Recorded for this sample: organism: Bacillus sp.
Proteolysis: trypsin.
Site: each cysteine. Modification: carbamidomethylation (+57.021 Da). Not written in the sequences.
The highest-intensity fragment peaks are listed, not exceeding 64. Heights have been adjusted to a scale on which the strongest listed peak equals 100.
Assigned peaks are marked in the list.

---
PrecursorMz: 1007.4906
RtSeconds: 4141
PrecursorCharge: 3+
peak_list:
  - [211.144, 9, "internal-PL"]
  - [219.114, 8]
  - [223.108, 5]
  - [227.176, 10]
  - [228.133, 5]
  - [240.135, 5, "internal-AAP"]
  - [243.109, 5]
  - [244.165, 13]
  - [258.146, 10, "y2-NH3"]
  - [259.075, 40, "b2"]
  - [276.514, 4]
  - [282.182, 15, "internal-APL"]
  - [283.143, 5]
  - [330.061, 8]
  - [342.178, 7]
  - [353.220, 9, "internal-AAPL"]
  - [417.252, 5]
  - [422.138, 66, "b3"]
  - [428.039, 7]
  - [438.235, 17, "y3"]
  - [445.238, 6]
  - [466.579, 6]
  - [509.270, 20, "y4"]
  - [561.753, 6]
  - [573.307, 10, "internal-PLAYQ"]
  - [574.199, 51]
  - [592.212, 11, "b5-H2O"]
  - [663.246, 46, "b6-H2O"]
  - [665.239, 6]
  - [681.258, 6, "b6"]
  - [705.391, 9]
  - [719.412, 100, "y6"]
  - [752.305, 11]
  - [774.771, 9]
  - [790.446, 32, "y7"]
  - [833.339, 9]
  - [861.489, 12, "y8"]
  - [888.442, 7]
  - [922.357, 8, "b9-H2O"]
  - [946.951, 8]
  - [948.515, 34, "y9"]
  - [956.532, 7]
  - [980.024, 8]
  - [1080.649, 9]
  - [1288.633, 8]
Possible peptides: {"(pyro)-QM(ox)YSTASTAVIVGGSSYADAISAAPLAYQK": "90%"}
Mods: cyclisation to pyroglutamate on the N-terminus and oxidation on M2
Chemical formula: C133H206N32O46S
Theoretical neutral mass: 3019.4485 Da
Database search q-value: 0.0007
Measured neutral mass: 3019.450 Da
Order not shown by the fragments: Q1-M2, S4-A6, S7-I21, P25-L26, Y28-K30